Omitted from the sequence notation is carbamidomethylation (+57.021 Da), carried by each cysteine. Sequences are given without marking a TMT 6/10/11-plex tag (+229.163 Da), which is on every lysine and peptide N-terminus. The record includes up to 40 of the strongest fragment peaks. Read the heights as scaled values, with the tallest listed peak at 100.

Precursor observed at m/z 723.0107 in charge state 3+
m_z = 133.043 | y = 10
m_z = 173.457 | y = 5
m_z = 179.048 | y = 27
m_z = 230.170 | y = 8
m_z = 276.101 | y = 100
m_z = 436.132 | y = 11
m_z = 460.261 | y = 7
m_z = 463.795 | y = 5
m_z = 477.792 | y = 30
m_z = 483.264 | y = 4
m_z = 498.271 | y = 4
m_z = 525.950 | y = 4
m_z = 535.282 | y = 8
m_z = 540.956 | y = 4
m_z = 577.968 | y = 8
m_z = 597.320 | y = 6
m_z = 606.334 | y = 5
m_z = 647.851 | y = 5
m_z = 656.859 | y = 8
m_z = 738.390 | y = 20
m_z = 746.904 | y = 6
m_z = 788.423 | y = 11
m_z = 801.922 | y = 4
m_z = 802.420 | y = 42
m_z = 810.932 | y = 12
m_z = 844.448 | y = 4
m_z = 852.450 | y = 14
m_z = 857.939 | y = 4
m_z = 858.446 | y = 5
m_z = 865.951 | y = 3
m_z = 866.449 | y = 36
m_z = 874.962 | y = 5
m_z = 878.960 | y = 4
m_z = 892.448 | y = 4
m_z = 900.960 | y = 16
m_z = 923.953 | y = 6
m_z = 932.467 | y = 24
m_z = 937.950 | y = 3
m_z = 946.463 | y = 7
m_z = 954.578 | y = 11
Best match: TEHKPCTYQQCPC
Confidence in the match: very high
Modified residues: only the fixed ones; Chemical formula: C85[13C]8H145N23[15N]2O28S3; Calculated mass: 2166.0062 Da; Error: +1.9 ppm; Share of listed intensity explained: 69%; Bonds covered: 10 of 12; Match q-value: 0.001; Taxon: Homo sapiens; Precursor neutral mass: 2166.010 Da; Cleavage: one end was not made by the enzyme; Order taken from the database: T1-E2, P5-C6
Fragment assignments: 179.048: y1+ | 276.101: y2+ | 436.132: y3+ | 460.261: b2+ | 597.320: b3+ | 954.578: b4+ | 477.792: b4++ | 606.334: b6++ | 656.859: b7++ | 738.390: b8++ | 802.420: b9++ | 866.449: b10++ | 946.463: b11++ | 647.851: b7-H2O++ | 857.939: b10-NH3++ | 937.950: b11-NH3++ | 133.043: Imm-C(cam) | 230.170: cleaved tag | 858.446: b10-NH3++ isotope

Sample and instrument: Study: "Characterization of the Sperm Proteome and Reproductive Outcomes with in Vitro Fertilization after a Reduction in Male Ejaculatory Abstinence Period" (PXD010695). Sample organism: Homo sapiens. The study asks why semen from a short ejaculatory abstinence gives better sperm quality and IVF outcomes. Normal men gave a semen sample after 3–7 days of abstinence and a second one after 1–3 hours, and sperm proteomes and protein lysine modifications were compared between the two abstinence periods. Conditions of this sample: material: sperm from semen; clinical group: normal. For digestion, trypsin was used. Recorded with HCD fragmentation (instrument: Orbitrap Fusion).